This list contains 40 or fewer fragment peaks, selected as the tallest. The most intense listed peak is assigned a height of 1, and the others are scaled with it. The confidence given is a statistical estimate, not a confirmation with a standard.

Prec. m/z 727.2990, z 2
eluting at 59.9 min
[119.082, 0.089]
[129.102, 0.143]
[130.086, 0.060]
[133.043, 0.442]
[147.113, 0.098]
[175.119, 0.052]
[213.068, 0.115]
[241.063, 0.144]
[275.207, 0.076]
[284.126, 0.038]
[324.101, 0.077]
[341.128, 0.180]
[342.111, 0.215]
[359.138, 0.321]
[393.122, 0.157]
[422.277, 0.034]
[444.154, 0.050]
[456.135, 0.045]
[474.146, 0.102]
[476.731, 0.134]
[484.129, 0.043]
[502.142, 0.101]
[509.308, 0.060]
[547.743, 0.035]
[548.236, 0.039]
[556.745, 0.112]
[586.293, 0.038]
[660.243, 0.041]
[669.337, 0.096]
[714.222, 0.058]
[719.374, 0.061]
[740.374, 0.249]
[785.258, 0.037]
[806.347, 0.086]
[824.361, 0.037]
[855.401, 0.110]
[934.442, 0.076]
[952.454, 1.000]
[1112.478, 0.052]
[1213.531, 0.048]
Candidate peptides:
#1 C[+39.9949]PTC[+57.0215]PDAC[+57.0215]SFKK, probability 0.75
#2 something unlisted, probability 0.25
Neutral mass: 1452.583 Da
Peak assignments: 147.113 = y1; 275.207 = y2; 422.277 = y3; 509.308 = y4; 669.337 = y5; 740.374 = y6; 855.401 = y7; 952.454 = y8; 476.731 = y8^2; 1112.478 = y9; 556.745 = y9^2; 1213.531 = y10; 241.063 = b2; 342.111 = b3; 502.142 = b4; 714.222 = b6; 785.258 = b7; 129.102 = y1-H2O; 130.086 = y1-NH3; 934.442 = y8-H2O; 547.743 = y9-H2O^2; 548.236 = y9-NH3^2; 324.101 = b3-H2O; 484.129 = b4-H2O; 213.068 = a2; 474.146 = a4; 284.126 = internal-PDA; 341.128 = internal-PTC[+57.0215]-H2O; 359.138 = internal-PTC[+57.0215]; 444.154 = internal-C[+57.0215]PDA; 133.043 = Imm-C(cam)

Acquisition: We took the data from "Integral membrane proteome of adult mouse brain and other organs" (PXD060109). Organism of origin: Mus musculus. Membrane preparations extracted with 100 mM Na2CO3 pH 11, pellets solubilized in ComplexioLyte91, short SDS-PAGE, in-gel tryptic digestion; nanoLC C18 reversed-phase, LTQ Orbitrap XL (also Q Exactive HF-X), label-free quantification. Sample conditions: genotype: wild type; material: spleen; extract: integral membrane fraction (carbonate-extracted); time: adult. The protease here was trypsin.